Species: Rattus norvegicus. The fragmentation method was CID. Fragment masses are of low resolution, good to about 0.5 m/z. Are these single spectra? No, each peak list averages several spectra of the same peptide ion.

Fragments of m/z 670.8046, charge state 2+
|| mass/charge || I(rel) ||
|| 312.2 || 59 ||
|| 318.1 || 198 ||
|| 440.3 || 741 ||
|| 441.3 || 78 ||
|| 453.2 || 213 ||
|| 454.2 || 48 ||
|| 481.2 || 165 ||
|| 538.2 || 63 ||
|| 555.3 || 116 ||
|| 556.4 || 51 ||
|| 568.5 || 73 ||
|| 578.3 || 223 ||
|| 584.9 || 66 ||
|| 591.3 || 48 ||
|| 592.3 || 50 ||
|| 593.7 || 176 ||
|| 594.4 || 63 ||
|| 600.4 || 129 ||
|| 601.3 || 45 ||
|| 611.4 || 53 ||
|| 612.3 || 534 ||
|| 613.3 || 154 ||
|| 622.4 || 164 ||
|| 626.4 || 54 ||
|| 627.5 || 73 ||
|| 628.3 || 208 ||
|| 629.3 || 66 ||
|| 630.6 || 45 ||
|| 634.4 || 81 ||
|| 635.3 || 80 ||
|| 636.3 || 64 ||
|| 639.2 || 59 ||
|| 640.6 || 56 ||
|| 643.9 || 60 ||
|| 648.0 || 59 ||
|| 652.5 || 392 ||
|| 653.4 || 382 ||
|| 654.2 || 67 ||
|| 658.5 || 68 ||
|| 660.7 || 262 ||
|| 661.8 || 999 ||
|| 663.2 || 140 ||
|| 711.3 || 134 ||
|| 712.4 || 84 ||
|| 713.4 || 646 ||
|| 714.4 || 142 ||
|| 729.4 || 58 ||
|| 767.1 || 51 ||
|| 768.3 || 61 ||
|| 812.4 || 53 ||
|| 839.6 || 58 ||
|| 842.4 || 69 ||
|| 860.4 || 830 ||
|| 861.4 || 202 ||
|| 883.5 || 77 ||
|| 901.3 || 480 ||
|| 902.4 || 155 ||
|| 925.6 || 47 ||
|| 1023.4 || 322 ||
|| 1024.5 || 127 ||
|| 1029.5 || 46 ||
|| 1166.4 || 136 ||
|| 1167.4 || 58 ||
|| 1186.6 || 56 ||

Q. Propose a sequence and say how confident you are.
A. {"PGYYFTGDGAHR": "secure, 99%"}

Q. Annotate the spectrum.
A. 312.2 = y2, 318.1 = b3, 440.3 = y4, 441.3 = y4 iso1, 453.2 = a4, 481.2 = b4, 538.2 = y5-NH3, 555.3 = y5, 556.4 = y5 iso1, 593.7 = y10^2, 600.4 = a5, 612.3 = y6, 613.3 = y6 iso1, 622.4 = y11^2, 628.3 = b5, 629.3 = b5 iso1, 661.8 = prec-H2O^2, 711.3 = b6-H2O, 713.4 = y7, 714.4 = y7 iso1, 729.4 = b6, 768.3 = b7-H2O, 842.4 = y8-H2O, 860.4 = y8, 861.4 = y8 iso1, 883.5 = b8-H2O, 901.3 = b8, 902.4 = b8 iso1, 1023.4 = y9, 1024.5 = y9 iso1, 1029.5 = b10, 1166.4 = b11, 1167.4 = b11 iso1, 1186.6 = y10

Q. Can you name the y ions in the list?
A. y2, y4, y5, y6, y7, y8, y9, y10 and y11.